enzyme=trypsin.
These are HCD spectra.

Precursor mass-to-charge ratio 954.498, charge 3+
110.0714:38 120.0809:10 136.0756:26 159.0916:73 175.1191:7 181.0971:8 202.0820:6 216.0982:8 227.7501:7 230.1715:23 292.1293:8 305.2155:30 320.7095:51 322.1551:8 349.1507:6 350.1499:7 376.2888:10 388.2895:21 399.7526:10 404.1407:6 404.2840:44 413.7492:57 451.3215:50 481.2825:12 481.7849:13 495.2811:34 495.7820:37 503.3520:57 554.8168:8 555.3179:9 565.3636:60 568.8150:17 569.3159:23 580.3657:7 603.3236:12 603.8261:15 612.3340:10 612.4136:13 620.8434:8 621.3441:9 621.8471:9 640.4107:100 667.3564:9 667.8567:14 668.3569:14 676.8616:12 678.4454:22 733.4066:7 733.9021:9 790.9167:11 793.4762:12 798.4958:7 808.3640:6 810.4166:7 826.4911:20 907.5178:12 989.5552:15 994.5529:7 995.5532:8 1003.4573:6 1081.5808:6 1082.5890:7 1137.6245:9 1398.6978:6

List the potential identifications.
(tmtpro)-VVHWYFSQLDSNSSNDINK(tmtpro)
Estimated probability: 0.99
Also possible: n/a

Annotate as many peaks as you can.
110.0714 = imm H | 120.0809 = imm F | 136.0756 = imm Y | 159.0916 = imm W | 202.0820 = internal SN | 216.0982 = internal SQ | 305.2155 = tag ion | 320.7095 = b3++ | 322.1551 = internal WY-CO | 350.1499 = internal WY | 376.2888 = a1+ | 404.1407 = internal DSNS | 404.2840 = b1+ | 413.7492 = b4++ | 451.3215 = y1+ | 495.2811 = b5++ | 495.7820 = b5++ iso1 | 503.3520 = b2+ | 565.3636 = y2+ | 568.8150 = b6++ | 603.3236 = b7-H2O++ | 603.8261 = b7-H2O++ iso1 | 612.3340 = b7++ | 612.4136 = a3+ | 640.4107 = b3+ | 667.3564 = b8-H2O++ | 667.8567 = b8-H2O++ iso1 | 668.3569 = b8-H2O++ iso2 | 678.4454 = y3+ | 793.4762 = y4+ | 798.4958 = a4+ | 826.4911 = b4+ | 907.5178 = y5+ | 989.5552 = b5+ | 994.5529 = y6+ | 995.5532 = y6+ iso1 | 1081.5808 = y7+ | 1082.5890 = y7+ iso1

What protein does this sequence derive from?
SPARC-related modular calcium-binding protein 1 (SMOC1, Q9H4F8), residues 363 to 381.

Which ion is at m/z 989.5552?
The annotation at m/z 989.5552 is b5+, which stands for the first 5 residues (VVHWY), charge 1+.

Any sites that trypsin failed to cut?
None were missed.